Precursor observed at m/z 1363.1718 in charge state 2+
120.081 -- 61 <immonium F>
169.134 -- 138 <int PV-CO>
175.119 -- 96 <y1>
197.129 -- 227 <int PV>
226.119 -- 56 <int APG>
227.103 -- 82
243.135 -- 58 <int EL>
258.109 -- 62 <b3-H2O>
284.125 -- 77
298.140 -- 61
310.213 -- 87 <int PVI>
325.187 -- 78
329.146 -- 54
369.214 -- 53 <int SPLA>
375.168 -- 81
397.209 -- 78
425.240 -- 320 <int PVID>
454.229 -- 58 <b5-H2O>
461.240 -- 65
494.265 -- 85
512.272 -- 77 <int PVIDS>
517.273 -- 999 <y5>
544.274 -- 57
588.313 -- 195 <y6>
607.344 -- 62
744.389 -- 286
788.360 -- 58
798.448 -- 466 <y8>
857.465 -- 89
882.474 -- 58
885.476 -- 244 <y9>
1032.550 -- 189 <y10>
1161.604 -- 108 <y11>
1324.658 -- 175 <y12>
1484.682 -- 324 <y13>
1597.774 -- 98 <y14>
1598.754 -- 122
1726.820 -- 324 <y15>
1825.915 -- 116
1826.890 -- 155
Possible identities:
* SSTPVIDSLVELC[Carbamidomethyl]YEFSPLAPGSTR 99%
Modified residues: carbamidomethylation on C13
Elemental formula: C120H189N29O41S
Theoretical neutral mass: 2724.3316 Da
Explained intensity: 73%
Bonds covered: 11 of 24
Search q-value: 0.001
Neutral mass: 2724.329 Da

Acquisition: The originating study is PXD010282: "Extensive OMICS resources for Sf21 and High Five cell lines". Species in the dataset: Spodoptera frugiperda and Trichoplusia ni. Sample conditions: strain: Sf21; material: cells; extract: tryptic peptides, high pH reversed-phase prefractionated; method: MaxQuant Andromeda peak list, HCD FTMS. Peptides were produced with trypsin as the protease. Charge deconvolution was applied to those fragments whose charge was readable.